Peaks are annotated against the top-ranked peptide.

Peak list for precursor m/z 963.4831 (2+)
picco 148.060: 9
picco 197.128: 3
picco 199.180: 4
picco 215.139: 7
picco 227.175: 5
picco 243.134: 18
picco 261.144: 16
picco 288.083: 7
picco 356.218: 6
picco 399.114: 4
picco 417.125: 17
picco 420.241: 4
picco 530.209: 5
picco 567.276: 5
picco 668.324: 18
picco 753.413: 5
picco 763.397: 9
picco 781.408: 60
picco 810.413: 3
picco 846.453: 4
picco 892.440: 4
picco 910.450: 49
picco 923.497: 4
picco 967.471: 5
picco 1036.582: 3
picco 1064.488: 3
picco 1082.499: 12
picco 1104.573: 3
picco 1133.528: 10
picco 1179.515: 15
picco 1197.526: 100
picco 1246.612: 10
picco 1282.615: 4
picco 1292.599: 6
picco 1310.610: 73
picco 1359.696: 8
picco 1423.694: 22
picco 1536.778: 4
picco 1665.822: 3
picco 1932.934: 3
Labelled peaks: {"148.06": "y1 +E", "261.14": "y2 +I", "1359.70": "y12", "420.24": "b1 +(+304.21)-D", "567.28": "b2 +M(+15.99)", "668.32": "b3 +T", "781.41": "b4 +L", "910.45": "b5 +E", "967.47": "b6 +G", "1082.50": "b7 +D", "1197.53": "b8 +D", "1310.61": "b9 +L", "1423.69": "b10 +I", "1536.78": "b11 +L", "1665.82": "b12 +E", "243.13": "y2-H2O", "763.40": "b4-H2O", "846.45": "b5-CH4SO", "892.44": "b5-H2O", "1064.49": "b7-H2O", "1133.53": "b8-CH4SO", "1179.52": "b8-H2O", "1246.61": "b9-CH4SO", "1292.60": "b9-H2O", "753.41": "a4", "1282.62": "a9", "197.13": "internal-TL-H2O", "199.18": "internal-LI-CO", "215.14": "internal-TL", "227.18": "internal-LI", "288.08": "internal-GDD", "356.22": "internal-ILE", "417.13": "internal-EGDD"}
Putative peptide: (+304.21)-DM(+15.99)TLEGDDLILEIE - almost certain
Modifications: a TMTpro tag on the N-terminus and oxidation on M2 | Chemical formula: C76[13C]7H137N15[15N]2O32S | Precursor error: +0.2 ppm | Intensity explained: 95% | Cleavages seen: 13 of 13 | Protein: Pyruvate carboxylase, mitochondrial (Pc, P52873) | Residues: 1165-1178 | Taxon: Rattus norvegicus | Measured neutral mass: 1924.952 Da

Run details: Sample origin: Rattus norvegicus. Experimental condition: material: hippocampus; time: aged (70 weeks old at start); tmt mix: ethanol gavage and water gavage rats; fraction: 2. The proteins underwent trypsin digestion. For these measurements the instrument was Q Exactive HF.